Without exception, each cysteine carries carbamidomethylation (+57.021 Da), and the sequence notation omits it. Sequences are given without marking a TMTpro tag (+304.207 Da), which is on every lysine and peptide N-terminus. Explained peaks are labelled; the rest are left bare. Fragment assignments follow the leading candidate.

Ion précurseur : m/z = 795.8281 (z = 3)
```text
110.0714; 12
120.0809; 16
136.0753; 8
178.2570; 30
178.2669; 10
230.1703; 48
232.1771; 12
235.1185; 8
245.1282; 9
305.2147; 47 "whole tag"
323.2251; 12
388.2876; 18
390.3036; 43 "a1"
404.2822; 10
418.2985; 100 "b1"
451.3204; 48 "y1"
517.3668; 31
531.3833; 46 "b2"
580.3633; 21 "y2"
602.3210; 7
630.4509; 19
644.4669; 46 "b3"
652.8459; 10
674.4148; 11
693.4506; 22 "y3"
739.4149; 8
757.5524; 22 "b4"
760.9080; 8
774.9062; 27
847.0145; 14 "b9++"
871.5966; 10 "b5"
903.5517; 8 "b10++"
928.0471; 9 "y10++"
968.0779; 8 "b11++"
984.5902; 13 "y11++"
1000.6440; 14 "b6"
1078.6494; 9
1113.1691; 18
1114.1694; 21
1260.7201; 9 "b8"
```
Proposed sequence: ILLLNEMEKLEK, 99%
Modifications: only the fixed ones; Formula: C90[13C]21H192N18[15N]6O29S; Error: +3.8 ppm; Matched intensity: 57%; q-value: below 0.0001; Source protein: Glycogen debranching enzyme (Agl, F8VPN4); Residues: 9-20; Protein's organism: Mus musculus

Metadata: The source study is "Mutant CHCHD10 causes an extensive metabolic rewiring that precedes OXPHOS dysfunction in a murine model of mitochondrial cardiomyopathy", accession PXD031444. Derived from Mus musculus. Peptides were generated by digestion with trypsin. The peptide ions were fragmented by HCD; the mass spectrometer was Orbitrap Fusion Lumos.